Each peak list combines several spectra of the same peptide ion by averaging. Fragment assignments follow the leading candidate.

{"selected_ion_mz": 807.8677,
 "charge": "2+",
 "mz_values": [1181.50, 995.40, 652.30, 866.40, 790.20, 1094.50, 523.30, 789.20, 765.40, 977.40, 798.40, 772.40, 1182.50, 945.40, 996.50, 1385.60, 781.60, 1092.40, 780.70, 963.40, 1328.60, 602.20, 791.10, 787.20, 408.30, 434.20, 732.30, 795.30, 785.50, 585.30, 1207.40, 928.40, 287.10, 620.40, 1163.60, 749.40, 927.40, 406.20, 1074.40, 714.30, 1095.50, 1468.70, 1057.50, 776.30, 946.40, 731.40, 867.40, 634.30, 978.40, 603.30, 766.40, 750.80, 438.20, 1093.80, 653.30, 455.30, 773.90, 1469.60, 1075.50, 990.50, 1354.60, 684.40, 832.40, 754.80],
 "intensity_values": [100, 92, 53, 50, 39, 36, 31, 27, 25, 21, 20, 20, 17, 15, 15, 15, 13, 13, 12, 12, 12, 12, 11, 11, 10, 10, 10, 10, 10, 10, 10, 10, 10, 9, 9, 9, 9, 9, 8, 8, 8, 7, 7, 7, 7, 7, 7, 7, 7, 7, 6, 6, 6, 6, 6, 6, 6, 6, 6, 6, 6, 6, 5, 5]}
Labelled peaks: 408.30 (y3 +FNK), 523.30 (y4 +D), 652.30 (y5 +E), 765.40 (y6 +I), 866.40 (y7 +T), 995.40 (y8 +E), 1094.50 (y9 +V), 1181.50 (y10 +S), 1328.60 (y11 +F), 1385.60 (y12 +G), 750.80 (y13 2+ +D), 287.10 (b3 +NDG), 434.20 (b4 +F), 620.40 (b6 +SV), 749.40 (b7 +E), 963.40 (b9 +TI), 1092.40 (b10 +E), 1207.40 (b11 +D), 1354.60 (b12 +F), 1468.70 (b13 +N), 634.30 (y5-H2O), 977.40 (y8-H2O), 1163.60 (y10-H2O), 684.40 (y12-H2O 2+), 602.20 (b6-H2O), 731.40 (b7-H2O), 732.30 (b7-NH3), 832.40 (b8-H2O), 945.40 (b9-H2O), 1074.40 (b10-H2O), 406.20 (a4), 653.30 (y5 isotope), 766.40 (y6 isotope), 867.40 (y7 isotope), 996.50 (y8 isotope), 1095.50 (y9 isotope), 1182.50 (y10 isotope), 1469.60 (b13 isotope)
Match: NDGFSVETIEDFNK (prob. 99%)
Modified residues: none
Intensity explained: 71%
Protein match: Squalene synthase (erg9, P36596)
Residues: 161-174
Protein's organism: Schizosaccharomyces pombe
Residues whose order the peaks leave open: none

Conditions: Organism of origin: Schizosaccharomyces pombe. Peptide fragmentation: CID. Low-resolution MS/MS; allow 0.5 m/z on fragment masses.